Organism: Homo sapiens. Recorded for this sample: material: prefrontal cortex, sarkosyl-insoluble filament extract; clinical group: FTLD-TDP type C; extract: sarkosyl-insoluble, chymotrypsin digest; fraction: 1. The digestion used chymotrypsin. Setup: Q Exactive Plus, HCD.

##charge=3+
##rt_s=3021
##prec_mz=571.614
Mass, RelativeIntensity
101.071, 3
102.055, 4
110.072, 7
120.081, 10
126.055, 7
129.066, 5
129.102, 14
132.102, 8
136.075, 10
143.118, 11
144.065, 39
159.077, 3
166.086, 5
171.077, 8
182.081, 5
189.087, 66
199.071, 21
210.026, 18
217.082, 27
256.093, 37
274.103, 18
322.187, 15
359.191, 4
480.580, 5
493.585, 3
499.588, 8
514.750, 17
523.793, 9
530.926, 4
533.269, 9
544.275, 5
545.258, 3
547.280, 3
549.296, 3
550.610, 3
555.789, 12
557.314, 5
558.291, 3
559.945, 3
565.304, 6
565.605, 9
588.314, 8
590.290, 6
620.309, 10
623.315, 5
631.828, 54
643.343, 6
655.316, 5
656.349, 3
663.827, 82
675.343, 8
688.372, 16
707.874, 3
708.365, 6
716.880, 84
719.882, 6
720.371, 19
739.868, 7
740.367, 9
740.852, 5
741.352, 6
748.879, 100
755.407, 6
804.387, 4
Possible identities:
#1 DTGLSEM[Oxidation]RLEKDRF [secure, 99%]
Mods: oxidation on M7 | Molecular formula: C71H117N21O26S | Intensity explained: 72% | Bonds covered: 9 of 13 | Precursor neutral mass: 1711.820 Da
Peak annotations: 102.055: imm(E) | 120.081: imm(F) | 159.077: int TG | 166.086: y1 | 189.087: a2 | 199.071: b2-H2O | 217.082: b2 | 256.093: b3-H2O | 274.103: b3 | 322.187: y2 | 359.191: int TGLS | 480.580: y11^3 | 499.588: y12^3 | 523.793: y8-CH4SO^2 | 533.269: y13^3 | 547.280: y8-NH3^2 | 555.789: y8^2 | 565.304: y4 | 565.605: precursor-H2O^3 | 588.314: y9-CH4SO^2 | 620.309: y9^2 | 631.828: y10-CH4SO^2 | 655.316: y10-NH3^2 | 663.827: y10^2 | 688.372: y11-CH4SO^2 | 716.880: y12-CH4SO^2 | 720.371: y11^2 | 739.868: y12-H2O^2 | 740.367: y12-NH3^2 | 748.879: y12^2